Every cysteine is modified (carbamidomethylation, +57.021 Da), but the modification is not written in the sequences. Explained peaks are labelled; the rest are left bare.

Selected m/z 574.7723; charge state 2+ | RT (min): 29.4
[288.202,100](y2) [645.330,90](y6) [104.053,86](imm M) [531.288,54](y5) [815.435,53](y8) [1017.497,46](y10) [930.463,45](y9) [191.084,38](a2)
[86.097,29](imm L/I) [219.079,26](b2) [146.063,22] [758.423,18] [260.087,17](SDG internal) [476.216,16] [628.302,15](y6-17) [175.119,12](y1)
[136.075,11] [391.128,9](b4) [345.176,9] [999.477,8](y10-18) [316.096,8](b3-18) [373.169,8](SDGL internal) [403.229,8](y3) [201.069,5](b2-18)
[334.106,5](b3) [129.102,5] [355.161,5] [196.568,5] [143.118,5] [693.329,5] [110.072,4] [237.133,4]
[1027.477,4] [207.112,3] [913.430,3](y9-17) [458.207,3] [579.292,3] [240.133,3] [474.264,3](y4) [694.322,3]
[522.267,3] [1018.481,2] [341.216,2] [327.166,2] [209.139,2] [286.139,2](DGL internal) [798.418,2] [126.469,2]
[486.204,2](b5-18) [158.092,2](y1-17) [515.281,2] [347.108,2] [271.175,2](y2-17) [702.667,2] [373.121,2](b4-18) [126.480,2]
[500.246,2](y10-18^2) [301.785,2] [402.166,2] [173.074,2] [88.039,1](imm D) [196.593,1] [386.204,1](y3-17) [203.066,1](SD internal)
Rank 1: MSDGLNGADLR - 99%
Calculated mass: 1147.5292 Da; Precursor error: +0.8 ppm; Explained intensity: 81%; Bonds covered: 10 of 10; Source protein: AAA+ ATPase domain-containing protein (SMACR_00315, A0A8S9A1C7); Protein positions: 335-345; Neutral mass: 1147.530 Da; Residues the ladder does not order: none

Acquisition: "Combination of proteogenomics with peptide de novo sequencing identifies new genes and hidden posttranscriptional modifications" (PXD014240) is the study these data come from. The sample was sourced from Sordaria macrospora. Conditions of this sample: strain: R19027 (wild type); genotype: wild type; genome: PRJNA391581; material: mycelium; time: 7 days; medium: BMM liquid medium; method: trypsin digestion, pH 8. Digest: trypsin.